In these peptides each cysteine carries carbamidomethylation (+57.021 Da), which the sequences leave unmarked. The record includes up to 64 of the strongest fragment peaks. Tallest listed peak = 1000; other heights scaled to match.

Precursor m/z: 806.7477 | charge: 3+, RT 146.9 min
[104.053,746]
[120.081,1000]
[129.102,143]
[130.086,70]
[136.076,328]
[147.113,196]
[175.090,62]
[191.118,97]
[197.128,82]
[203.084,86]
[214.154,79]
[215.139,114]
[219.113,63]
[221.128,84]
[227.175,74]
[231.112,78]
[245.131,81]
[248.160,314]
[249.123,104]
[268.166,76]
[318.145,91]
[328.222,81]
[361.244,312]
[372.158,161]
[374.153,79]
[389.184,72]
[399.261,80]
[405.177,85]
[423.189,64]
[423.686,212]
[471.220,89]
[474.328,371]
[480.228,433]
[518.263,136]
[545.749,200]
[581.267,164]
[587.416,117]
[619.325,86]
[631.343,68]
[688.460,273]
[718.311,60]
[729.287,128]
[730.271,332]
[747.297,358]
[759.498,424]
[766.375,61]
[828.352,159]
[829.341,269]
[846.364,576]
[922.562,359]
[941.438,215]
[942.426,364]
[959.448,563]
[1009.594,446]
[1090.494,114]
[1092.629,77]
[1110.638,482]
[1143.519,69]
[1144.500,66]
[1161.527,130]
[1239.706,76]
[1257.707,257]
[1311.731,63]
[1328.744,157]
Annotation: M immonium 104.053, F immonium 120.081, y1-18 129.102, y1-17 130.086, Y immonium 136.076, y1 147.113, int. MA-28 175.090, int. AF-28 191.118, int. TI-18 197.128, int. MA 203.084, a2 214.154, int. TI 215.139, int. AF 219.113, int. FT-28 221.128, int. II 227.175, int. FT-18 231.112, int. LM 245.131, y2 248.160, int. FT 249.123, int. TII 328.222, y3 361.244, b3-17 372.158, b3 389.184, int. ATII 399.261, int. TSYA 423.189, y4 474.328, y5 587.416, y6 688.460, b6-18 729.287, b6-17 730.271, b6 747.297, y7 759.498, b7-18 828.352, b7-17 829.341, b7 846.364, y8 922.562, b8-18 941.438, b8-17 942.426, b8 959.448, y9 1009.594, b9 1090.494, y10-18 1092.629, y10 1110.638, b10-18 1143.519, b10-17 1144.500, b10 1161.527, y11-18 1239.706, y11 1257.707, y12 1328.744
Candidate: QLM[Oxidation]DNEVLMAFTSYATIILTK, secure, 99%
Formula: C108H176N24O34S2
Mass error: -0.4 ppm
Explained intensity: 85%
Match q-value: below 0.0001
Measured neutral mass: 2417.221 Da

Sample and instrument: Sample organism: Mus musculus. Recorded for this sample: genotype: wild type; material: intestine; extract: integral membrane fraction (carbonate-extracted); time: adult. Proteolysis: trypsin.